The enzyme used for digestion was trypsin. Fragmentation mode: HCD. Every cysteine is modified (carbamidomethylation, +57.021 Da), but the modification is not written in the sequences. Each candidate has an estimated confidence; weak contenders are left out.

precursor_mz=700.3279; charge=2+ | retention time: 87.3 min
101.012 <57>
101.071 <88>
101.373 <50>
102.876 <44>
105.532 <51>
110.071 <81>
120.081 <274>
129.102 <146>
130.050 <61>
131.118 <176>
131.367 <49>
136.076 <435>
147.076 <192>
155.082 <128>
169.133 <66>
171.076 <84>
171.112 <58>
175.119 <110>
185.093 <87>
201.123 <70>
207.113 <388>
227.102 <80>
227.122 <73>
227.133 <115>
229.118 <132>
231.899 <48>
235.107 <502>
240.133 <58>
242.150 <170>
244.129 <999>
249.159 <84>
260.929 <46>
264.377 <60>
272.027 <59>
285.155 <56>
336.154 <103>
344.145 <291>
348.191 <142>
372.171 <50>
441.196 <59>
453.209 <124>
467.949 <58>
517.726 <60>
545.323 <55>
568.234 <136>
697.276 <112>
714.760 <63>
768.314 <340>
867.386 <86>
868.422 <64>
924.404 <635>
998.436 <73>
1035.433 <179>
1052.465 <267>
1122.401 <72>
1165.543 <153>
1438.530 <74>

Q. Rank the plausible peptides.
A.
#1 AYLQGVAEDRDY (high)

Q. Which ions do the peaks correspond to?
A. y8 (924.404), b2 (235.107), Y immonium (136.076), a2 (207.113), y6 (768.314), y9 (1052.465), y9-NH3 (1035.433), int LQ (242.150), y10 (1165.543), b3 (348.191), y4 (568.234), y3 (453.209), y5 (697.276), Q immonium (101.071), y7 (867.386), y9-H2O^2 (517.726), int VA (171.112), int QGV (285.155)